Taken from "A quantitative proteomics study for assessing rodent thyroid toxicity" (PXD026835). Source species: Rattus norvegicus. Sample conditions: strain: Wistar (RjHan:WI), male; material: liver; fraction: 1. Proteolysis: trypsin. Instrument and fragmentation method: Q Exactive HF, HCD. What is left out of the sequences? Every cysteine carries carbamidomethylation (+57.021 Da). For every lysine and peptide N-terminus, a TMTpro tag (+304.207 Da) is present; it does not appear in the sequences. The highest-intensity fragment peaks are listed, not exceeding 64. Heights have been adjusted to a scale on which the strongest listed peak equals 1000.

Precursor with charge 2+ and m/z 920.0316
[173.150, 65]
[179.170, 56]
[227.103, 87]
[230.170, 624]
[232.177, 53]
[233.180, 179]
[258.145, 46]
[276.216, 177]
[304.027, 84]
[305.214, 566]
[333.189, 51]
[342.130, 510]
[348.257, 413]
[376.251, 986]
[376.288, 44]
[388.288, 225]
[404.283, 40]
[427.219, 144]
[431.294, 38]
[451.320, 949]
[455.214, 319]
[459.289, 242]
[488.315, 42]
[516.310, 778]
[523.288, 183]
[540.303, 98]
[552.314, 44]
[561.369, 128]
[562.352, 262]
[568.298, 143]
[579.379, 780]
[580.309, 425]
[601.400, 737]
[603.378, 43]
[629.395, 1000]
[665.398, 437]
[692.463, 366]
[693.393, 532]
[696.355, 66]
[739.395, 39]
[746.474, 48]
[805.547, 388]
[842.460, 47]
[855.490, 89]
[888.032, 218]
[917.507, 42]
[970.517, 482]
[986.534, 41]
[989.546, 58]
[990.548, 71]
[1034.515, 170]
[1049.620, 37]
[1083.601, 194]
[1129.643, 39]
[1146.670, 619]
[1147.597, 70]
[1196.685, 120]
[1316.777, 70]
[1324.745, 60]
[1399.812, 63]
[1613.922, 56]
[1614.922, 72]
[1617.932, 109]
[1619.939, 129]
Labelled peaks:
m/z 451.320: y1
m/z 579.379: y2
m/z 692.463: y3
m/z 805.547: y4
m/z 1049.620: y6
m/z 1146.670: y7
m/z 1316.777: y9
m/z 376.251: b1
m/z 523.288: b2
m/z 580.309: b3
m/z 693.393: b4
m/z 1034.515: b7
m/z 1147.597: b8
m/z 561.369: y2-18
m/z 562.352: y2-17
m/z 516.310: y6-18^2
m/z 1129.643: y7-17
m/z 1399.812: y10-64
m/z 459.289: b2-64
m/z 629.395: b4-64
m/z 855.490: b6-64
m/z 970.517: b7-64
m/z 1083.601: b8-64
m/z 1196.685: b9-64
m/z 1324.745: b10-64
m/z 348.257: a1
m/z 552.314: a3
m/z 665.398: a4
m/z 888.032: p-64^2
m/z 227.103: int PE
m/z 342.130: int PED
m/z 455.214: int LPED
m/z 568.298: int PEDLI
m/z 696.355: int PEDLIQ
m/z 305.214: intact tag
Best hit: AM(ox)GLPEDLIQK
Probability: 0.99
PTMs: oxidation on M2
Calculated mass: 1838.0469 Da
Precursor error: +1.0 ppm
Bonds covered: 9 of 10
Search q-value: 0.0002
Taxon: Rattus norvegicus
Order taken from the database: E6-D7